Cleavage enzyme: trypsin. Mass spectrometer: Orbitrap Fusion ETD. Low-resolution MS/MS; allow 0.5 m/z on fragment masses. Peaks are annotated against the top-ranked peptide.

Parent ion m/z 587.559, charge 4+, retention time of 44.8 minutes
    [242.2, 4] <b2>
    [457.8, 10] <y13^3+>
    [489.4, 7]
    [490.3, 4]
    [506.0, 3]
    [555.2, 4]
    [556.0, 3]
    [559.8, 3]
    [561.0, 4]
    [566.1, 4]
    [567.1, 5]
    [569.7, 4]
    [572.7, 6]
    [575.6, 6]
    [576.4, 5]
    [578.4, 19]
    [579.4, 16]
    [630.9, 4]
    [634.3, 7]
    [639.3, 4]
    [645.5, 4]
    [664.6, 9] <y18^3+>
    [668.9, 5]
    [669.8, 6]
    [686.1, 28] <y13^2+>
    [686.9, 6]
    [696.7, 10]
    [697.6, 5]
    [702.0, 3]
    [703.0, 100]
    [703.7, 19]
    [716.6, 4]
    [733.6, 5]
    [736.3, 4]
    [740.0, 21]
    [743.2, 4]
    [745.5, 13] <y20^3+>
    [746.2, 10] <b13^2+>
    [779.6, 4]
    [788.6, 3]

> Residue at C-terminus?
That is lysine (K).

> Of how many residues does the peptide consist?
A total of 21 residues.

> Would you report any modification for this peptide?
No, nothing to report.

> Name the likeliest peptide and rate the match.
LQDTYKLDPDTISRGELPGTK
Assignment confidence: firm, 99%

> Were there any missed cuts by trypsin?
2 skipped, after K6 and R14.

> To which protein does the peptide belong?
Prolyl 4-hydroxylase subunit alpha-2 (P4ha2, Q60716), residues 141 to 161.